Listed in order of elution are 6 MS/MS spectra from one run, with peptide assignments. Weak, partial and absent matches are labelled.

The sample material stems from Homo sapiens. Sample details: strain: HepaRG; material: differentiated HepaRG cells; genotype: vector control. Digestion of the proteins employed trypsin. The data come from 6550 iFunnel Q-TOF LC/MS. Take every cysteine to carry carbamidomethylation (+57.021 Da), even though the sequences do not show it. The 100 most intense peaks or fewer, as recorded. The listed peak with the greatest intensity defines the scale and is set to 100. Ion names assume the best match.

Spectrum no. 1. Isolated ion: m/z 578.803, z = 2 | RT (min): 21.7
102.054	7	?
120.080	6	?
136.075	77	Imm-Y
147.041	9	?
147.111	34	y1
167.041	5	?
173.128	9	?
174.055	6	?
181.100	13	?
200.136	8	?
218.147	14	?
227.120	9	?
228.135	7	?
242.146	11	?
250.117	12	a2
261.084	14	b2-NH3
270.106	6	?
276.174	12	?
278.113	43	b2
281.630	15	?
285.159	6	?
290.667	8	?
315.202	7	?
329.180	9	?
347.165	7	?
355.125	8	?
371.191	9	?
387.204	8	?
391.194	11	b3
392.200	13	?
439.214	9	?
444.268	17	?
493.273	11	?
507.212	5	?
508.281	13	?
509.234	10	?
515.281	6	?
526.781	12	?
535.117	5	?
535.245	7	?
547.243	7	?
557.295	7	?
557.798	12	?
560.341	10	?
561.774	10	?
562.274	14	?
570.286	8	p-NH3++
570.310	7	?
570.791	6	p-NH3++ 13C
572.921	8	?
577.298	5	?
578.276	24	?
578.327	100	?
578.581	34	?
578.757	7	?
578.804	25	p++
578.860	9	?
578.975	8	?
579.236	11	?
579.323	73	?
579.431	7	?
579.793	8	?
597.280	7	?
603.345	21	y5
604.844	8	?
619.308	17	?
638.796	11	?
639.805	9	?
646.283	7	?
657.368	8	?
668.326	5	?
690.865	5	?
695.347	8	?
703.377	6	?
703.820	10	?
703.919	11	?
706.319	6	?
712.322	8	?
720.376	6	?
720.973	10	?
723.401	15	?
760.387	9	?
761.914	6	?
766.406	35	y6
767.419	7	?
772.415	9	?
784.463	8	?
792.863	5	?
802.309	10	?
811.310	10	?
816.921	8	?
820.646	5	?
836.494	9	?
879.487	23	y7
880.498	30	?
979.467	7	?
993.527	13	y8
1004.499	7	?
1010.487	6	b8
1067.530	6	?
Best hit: YNLYGK[Carbamyl]DIK
Conf.: likely, 80%

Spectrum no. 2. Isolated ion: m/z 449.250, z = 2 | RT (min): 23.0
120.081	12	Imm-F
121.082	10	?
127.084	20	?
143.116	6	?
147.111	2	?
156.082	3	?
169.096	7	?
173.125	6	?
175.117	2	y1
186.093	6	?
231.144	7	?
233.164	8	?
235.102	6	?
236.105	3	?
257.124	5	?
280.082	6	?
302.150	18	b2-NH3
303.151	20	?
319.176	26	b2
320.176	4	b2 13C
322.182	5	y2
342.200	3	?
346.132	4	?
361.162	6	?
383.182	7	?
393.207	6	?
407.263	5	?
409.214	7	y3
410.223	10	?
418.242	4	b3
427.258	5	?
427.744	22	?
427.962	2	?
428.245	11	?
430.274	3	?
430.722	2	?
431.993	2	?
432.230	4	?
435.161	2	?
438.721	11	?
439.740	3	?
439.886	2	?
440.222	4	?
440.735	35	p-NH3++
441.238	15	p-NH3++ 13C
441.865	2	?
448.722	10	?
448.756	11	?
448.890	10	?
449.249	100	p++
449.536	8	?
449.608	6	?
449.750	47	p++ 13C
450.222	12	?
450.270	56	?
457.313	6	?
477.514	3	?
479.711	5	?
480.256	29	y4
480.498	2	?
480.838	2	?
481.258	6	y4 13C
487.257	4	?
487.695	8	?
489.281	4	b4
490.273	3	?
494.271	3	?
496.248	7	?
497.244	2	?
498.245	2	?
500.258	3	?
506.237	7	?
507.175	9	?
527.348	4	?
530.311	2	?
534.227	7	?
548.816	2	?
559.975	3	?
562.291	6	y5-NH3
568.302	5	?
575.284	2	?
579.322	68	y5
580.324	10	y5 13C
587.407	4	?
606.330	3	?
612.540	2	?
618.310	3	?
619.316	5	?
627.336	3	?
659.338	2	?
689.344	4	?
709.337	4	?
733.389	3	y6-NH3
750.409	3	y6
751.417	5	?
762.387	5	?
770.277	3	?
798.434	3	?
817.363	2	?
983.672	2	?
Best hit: FK[Carbamyl]VASFR
Conf.: probable, 85%
Share of listed intensity explained: 45%
Source protein: Phosphatidylethanolamine-binding protein 1 (PEBP1, P30086)

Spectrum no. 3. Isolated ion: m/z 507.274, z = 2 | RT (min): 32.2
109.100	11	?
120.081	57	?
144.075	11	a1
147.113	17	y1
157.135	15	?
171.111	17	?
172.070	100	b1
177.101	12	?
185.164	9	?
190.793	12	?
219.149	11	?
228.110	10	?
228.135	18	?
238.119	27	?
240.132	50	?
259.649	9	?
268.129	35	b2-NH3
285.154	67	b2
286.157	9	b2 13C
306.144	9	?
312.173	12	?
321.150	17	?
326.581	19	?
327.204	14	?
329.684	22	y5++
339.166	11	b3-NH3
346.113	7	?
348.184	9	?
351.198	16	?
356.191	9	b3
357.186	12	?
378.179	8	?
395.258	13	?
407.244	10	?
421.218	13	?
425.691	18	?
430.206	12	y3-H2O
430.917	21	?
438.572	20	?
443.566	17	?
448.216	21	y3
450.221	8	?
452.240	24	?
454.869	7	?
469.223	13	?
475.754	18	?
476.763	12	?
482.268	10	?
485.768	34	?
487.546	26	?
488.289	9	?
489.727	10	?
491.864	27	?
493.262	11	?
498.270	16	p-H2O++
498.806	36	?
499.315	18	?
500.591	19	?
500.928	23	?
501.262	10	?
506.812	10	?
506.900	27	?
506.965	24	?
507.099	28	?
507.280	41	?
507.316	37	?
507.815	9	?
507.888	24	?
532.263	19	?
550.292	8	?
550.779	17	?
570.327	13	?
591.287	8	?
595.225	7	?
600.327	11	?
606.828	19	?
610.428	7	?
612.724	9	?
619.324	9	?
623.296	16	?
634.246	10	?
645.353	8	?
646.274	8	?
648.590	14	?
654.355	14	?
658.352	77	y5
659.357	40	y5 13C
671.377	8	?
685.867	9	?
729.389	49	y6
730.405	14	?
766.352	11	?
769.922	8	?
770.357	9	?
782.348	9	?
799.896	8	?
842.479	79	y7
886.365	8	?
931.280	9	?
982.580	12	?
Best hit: [Carbamyl]-QLAPIWDK
Conf.: probable, 90%
Share of listed intensity explained: 30%
Source protein: Protein disulfide-isomerase (P4HB, P07237)

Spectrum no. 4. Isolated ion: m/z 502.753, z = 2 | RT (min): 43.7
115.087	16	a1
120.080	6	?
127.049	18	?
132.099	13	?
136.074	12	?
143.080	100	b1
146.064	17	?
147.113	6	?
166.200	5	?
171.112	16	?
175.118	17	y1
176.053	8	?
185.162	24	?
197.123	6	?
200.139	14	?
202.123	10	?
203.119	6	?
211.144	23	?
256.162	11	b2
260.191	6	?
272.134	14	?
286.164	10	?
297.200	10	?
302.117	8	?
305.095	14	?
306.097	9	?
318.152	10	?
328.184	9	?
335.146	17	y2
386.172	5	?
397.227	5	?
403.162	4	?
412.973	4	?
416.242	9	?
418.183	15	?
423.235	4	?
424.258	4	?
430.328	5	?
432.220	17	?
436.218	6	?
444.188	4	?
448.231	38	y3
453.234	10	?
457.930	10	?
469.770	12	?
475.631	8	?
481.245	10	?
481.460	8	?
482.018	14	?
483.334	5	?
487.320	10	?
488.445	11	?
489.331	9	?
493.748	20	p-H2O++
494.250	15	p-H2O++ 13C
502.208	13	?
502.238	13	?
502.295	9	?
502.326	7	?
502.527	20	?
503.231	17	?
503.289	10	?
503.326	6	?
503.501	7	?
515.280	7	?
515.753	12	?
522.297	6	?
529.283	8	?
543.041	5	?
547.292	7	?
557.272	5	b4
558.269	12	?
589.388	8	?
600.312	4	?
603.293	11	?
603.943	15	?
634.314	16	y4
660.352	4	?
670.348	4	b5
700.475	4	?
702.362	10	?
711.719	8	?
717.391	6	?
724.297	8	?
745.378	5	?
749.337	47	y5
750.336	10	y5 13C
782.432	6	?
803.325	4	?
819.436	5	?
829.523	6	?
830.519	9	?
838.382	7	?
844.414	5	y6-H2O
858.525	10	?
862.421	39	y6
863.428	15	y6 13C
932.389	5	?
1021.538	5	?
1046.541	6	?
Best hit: [Carbamyl]-VLDWICR
Conf.: probable, 85%
Share of listed intensity explained: 33%
Source protein: Phosphoenolpyruvate carboxykinase [GTP], mitochondrial (PCK2, Q16822)

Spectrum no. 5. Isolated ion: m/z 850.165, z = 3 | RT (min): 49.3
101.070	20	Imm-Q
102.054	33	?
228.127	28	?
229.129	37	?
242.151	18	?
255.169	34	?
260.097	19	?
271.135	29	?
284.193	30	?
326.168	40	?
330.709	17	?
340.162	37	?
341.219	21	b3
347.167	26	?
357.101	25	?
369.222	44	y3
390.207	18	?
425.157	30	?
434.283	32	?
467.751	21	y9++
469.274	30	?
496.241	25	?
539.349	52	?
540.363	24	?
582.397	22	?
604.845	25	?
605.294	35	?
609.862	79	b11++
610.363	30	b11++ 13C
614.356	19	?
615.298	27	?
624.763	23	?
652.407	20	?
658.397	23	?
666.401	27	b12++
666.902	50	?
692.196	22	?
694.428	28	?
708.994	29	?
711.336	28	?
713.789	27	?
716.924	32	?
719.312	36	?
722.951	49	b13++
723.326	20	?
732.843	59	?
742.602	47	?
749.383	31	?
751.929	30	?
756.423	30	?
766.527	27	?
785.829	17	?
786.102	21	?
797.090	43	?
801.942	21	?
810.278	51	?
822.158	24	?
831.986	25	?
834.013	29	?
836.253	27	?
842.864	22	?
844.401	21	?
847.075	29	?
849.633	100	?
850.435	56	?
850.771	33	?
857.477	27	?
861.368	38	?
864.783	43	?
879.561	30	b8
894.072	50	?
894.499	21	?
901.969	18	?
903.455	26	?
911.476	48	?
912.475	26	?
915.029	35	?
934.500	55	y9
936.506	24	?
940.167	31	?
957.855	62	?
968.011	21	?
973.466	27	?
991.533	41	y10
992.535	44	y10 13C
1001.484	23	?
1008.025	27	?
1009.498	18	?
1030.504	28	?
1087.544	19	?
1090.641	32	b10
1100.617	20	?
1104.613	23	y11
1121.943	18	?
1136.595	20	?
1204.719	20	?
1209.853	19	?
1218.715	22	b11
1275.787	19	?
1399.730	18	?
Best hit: [Carbamyl]-ALLKPLSIPNQLLLGPGPSNLPPR
Conf.: unlikely, 30%

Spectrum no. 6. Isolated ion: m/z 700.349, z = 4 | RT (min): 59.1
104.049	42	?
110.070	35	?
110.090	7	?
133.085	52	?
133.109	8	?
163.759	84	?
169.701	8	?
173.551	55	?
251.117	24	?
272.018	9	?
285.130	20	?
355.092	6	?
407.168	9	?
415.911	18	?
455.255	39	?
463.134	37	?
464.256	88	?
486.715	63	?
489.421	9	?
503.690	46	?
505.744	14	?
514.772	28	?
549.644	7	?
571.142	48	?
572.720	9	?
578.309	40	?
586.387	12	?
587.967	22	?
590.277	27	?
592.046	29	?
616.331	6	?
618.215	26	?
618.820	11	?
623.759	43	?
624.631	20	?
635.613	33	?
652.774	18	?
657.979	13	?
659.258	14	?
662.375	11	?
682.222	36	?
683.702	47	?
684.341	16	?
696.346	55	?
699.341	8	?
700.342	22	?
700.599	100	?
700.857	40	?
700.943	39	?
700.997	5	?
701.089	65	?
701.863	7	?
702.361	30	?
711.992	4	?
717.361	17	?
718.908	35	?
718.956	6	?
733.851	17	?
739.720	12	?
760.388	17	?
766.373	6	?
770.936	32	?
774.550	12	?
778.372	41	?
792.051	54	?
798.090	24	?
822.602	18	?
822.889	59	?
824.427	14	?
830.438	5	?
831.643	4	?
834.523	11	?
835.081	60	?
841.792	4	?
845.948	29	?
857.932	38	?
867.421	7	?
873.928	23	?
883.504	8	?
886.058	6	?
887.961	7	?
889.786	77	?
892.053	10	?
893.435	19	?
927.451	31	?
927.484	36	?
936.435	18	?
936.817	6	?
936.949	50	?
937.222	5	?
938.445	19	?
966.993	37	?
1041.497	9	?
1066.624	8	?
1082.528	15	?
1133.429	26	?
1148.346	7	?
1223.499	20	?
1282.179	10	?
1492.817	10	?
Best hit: not identified